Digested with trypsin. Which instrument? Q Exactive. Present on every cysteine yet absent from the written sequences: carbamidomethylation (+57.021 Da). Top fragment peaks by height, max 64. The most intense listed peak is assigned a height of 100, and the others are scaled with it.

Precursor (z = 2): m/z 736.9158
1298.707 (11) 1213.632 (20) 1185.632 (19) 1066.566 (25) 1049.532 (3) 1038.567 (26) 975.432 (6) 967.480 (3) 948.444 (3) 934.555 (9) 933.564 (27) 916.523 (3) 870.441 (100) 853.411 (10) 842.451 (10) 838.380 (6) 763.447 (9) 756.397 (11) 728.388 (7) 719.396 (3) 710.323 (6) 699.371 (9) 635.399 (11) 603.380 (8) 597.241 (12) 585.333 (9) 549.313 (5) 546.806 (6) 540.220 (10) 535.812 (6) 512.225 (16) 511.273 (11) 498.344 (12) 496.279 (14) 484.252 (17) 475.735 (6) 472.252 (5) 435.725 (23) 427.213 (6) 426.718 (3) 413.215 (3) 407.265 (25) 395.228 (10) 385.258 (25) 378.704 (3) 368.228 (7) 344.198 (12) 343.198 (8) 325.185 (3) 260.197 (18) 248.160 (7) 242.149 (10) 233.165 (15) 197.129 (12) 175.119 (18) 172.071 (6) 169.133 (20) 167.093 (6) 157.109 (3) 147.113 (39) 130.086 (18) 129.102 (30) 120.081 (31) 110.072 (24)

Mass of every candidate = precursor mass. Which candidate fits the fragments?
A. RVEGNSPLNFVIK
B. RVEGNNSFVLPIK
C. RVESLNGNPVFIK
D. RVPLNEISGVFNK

Result: C, RVESLNGNPVFIK. The number of matched b and y ions is 5 for A, 3 for B, 14 for C and 1 for D.

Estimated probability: 99%
Peak identities: imm. F at 120.081 | y1-H2O+ at 129.102 | y1-NH3+ at 130.086 | y1+ at 147.113 | int. PV-CO at 169.133 | int. NG at 172.071 | int. PV at 197.129 | y2+ at 260.197 | int. PVF at 344.198 | b7++ at 378.704 | y3+ at 407.265 | b8-H2O++ at 426.718 | b8-NH3++ at 427.213 | b8++ at 435.725 | b4+ at 472.252 | b9-NH3++ at 475.735 | b9++ at 484.252 | b5+ at 585.333 | y5+ at 603.380 | b6+ at 699.371 | b7+ at 756.397 | a8+ at 842.451 | b8-NH3+ at 853.411 | b8+ at 870.441 | a10+ at 1038.567 | b10-NH3+ at 1049.532 | b10+ at 1066.566 | a11+ at 1185.632 | b11+ at 1213.632 | y12-H2O+ at 1298.707